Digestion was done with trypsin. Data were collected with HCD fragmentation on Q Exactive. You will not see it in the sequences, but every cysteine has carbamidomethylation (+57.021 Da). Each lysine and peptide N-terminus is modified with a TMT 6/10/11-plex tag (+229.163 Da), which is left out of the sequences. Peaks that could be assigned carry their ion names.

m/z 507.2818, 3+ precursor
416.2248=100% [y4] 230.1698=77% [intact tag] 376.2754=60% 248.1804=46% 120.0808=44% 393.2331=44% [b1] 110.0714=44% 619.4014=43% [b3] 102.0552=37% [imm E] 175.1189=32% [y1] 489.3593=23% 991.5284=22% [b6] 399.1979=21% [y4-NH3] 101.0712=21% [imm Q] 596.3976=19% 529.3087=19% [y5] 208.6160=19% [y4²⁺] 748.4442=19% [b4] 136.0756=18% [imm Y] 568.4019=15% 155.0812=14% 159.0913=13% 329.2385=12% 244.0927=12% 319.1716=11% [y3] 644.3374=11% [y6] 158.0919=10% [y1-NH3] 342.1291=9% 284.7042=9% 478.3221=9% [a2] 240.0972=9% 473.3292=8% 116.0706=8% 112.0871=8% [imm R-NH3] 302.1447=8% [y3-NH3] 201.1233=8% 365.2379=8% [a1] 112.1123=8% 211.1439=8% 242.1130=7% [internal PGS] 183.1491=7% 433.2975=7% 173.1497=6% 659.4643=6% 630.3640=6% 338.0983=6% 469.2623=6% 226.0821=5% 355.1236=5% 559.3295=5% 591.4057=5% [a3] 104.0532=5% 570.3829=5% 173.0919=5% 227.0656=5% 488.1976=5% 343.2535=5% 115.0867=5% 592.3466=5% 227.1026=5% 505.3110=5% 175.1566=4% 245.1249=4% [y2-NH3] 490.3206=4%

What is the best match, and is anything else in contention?
YLLEQDIPGSR [99%]

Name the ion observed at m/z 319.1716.
m/z 319.1716 is identified as y3, representing the last 3 residues (GSR), charge 1+.

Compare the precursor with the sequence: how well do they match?
m/z calculated: 507.2821. Resulting error: -0.6 ppm.

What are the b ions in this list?
b1, b3, b4 and b6.